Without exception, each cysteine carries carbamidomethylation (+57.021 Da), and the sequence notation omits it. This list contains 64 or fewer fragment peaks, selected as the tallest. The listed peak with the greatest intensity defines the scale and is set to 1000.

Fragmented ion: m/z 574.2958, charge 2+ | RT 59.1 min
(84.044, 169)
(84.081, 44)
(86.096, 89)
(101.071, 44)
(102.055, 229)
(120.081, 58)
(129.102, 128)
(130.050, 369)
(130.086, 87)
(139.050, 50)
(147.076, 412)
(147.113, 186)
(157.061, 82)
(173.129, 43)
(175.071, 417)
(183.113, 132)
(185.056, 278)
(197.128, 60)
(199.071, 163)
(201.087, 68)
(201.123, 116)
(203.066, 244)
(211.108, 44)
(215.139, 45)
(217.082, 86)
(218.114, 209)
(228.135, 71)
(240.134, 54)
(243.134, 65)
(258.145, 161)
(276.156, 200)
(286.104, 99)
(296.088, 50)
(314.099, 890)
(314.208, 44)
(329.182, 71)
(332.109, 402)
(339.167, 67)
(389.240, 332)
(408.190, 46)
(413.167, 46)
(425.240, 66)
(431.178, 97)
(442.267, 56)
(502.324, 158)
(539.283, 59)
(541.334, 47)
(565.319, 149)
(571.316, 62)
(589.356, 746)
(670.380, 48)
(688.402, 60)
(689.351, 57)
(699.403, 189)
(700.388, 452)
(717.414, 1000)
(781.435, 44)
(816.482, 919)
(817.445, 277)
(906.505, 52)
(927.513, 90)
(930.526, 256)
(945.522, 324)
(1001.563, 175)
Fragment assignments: imm(E-H2O) (84.044), imm(K-NH3) (84.081), imm(L/I) (86.096), imm(Q) (101.071), imm(E) (102.055), y1-H2O (129.102), y1-NH3 (130.086), y1 (147.113), internal-SL-CO (173.129), a2 (175.071), internal-SL-H2O (183.113), b2-H2O (185.056), internal-SE-H2O (199.071), internal-SL (201.123), b2 (203.066), internal-LE-CO (215.139), internal-SE (217.082), internal-VQ (228.135), internal-LE (243.134), y2-H2O (258.145), y2 (276.156), b3-H2O (314.099), internal-SLL (314.208), internal-QSL (329.182), b3 (332.109), y3 (389.240), b4-H2O (413.167), b4 (431.178), internal-QSLL (442.267), y4 (502.324), y5 (589.356), y6-H2O (699.403), y6-NH3 (700.388), y6 (717.414), y7 (816.482), y8-H2O (927.513), y8 (945.522)
Rank 1: DSEVQSLLEK, 0.99
Modified residues: none; Calculated mass: 1146.5768 Da; Precursor error: +0.2 ppm; Explained intensity: 74%; Cleavages seen: 8 of 9; Species: Pisum sativum; Order not fixed by the main ion series: D1-S2

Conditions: Sample origin: Lathyrus oleraceus. Recorded for this sample: material: chloroplast membrane fraction; extract: sucrose gradient membrane fraction, in-gel tryptic digest. Enzymatic digestion was performed using trypsin. These spectra were measured on Orbitrap Eclipse.